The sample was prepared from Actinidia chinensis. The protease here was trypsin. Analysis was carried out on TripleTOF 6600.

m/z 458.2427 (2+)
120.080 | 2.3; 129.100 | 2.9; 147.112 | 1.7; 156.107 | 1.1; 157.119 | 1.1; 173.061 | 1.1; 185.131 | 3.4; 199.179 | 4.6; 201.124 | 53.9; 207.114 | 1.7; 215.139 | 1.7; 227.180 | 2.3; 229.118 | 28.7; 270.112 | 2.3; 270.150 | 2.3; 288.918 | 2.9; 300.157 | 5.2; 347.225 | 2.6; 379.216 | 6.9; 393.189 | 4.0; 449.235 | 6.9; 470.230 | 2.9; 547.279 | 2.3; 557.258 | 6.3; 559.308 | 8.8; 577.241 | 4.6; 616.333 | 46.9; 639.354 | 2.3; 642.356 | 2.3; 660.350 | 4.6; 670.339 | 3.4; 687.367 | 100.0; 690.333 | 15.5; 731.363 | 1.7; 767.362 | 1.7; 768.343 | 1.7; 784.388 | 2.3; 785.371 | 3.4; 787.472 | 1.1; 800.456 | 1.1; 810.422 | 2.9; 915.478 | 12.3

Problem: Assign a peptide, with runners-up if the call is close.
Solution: DLAGPDLSK
Certainty: almost certain, 99%
Close rivals: none in contention

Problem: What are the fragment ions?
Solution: 147.11 = y1; 347.23 = y3; 559.31 = y5; 616.33 = y6; 687.37 = y7; 800.46 = y8; 229.12 = b2; 300.16 = b3; 670.34 = y7-17; 201.12 = a2; 449.24 = parent-18^2; 915.48 = parent